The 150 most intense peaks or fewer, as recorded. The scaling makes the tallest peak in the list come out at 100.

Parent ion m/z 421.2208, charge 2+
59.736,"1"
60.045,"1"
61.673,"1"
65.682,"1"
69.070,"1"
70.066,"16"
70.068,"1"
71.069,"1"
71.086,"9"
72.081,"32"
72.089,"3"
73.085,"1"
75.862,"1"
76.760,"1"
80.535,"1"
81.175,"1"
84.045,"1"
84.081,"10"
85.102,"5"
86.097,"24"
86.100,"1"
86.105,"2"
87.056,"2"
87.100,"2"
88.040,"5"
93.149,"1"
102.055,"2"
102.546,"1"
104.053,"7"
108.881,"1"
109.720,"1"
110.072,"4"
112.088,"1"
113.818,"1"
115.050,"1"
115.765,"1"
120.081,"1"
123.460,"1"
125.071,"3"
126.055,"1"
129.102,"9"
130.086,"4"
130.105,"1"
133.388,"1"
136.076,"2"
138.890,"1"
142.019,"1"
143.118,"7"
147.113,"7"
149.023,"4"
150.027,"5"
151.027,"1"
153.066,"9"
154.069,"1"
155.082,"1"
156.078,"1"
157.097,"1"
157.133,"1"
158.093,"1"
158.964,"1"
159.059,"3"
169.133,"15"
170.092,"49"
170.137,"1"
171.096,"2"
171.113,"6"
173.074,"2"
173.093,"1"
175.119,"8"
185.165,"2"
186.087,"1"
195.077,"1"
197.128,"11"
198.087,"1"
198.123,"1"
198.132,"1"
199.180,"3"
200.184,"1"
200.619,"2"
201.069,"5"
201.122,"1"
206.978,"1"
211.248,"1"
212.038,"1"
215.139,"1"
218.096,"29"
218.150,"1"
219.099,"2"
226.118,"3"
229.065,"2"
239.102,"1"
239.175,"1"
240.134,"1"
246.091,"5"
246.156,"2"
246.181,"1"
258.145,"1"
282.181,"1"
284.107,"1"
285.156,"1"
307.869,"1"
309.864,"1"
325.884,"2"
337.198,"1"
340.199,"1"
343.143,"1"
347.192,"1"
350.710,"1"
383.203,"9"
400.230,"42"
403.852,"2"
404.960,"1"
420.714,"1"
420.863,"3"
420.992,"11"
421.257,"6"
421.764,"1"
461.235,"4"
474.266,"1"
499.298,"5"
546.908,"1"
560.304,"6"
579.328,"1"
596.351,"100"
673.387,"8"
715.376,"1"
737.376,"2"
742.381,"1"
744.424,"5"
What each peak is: 175.119 = y1 +R; 400.230 = y3 +PQ; 499.298 = y4 +V; 596.351 = y5 +P; 246.091 = b2 +NM; 343.143 = b3 +P; 158.093 = y1-NH3; 383.203 = y3-NH3; 579.328 = y5-NH3; 229.065 = b2-NH3; 87.056 = a1; 218.096 = a2; 169.133 = int(PV-CO); 197.128 = int(PV); 198.123 = int(PQ-CO); 226.118 = int(PQ); 70.066 = immonium P; 72.081 = immonium V; 84.045 = immonium Q-NH3; 104.053 = immonium M; 112.088 = immonium R-NH3; 71.069 = immonium P 13C; 73.085 = immonium V 13C; 170.137 = int(PV-CO) 13C; 198.132 = int(PV) 13C; 219.099 = a2 13C
Peptide call: NMPVPQR (95%)
Mods: none
Elemental formula: C35H60N12O10S
Monoisotopic mass: 840.4276 Da
Precursor mass error: -0.7 ppm
Intensity explained: 50%
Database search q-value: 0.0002
Organism: Nitrososphaera viennensis
Neutral mass: 840.427 Da

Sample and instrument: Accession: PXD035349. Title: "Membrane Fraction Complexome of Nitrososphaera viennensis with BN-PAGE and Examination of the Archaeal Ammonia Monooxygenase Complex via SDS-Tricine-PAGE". The origin of the sample is Nitrososphaera viennensis EN76. Conditions of this sample: strain: EN76; material: membrane fraction; medium: freshwater medium with ammonium chloride and pyruvate; setting: continuous bioreactor culture; extract: n-dodecyl-beta-D-maltoside solubilised membrane proteins, gel bands. Proteolysis was carried out with trypsin. Which instrument? Q Exactive HF. Fragment m/z values are singly charged equivalents where a charge could be assigned, and as recorded otherwise.